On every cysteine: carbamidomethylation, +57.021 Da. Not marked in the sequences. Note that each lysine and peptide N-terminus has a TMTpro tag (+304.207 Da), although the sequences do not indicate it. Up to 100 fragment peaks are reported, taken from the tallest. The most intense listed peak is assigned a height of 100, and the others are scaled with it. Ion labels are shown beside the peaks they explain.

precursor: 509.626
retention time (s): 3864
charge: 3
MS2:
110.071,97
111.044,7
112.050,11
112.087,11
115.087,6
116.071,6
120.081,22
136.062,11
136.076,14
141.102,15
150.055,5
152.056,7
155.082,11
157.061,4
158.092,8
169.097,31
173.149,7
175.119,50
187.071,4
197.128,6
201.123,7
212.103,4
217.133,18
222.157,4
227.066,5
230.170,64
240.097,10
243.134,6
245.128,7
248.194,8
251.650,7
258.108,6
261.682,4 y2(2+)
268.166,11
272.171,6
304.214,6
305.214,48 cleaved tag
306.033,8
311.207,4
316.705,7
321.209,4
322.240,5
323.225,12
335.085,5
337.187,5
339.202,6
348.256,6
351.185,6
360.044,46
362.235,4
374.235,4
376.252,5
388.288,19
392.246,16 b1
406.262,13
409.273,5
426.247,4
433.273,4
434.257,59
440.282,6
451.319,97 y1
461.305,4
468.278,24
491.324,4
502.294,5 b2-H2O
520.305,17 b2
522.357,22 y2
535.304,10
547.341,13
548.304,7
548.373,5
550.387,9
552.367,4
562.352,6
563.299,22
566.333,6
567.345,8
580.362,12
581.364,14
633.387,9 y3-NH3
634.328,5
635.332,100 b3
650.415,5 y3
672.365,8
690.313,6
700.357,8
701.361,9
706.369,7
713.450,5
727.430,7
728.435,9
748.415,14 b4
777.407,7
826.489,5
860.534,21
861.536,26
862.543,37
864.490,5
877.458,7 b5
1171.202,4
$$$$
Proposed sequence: SQDLEQAK (99%)
Molecular formula: C53[13C]14H113N13[15N]4O22; Theoretical neutral mass: 1525.8597 Da; Bonds covered: 7 of 7; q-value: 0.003; Stretches of unproven order: none

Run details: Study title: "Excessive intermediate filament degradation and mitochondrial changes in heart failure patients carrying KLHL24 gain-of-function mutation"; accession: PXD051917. Source organism: Homo sapiens. Proteins were digested with trypsin. Acquisition details: instrument Orbitrap Exploris 480, fragmentation HCD.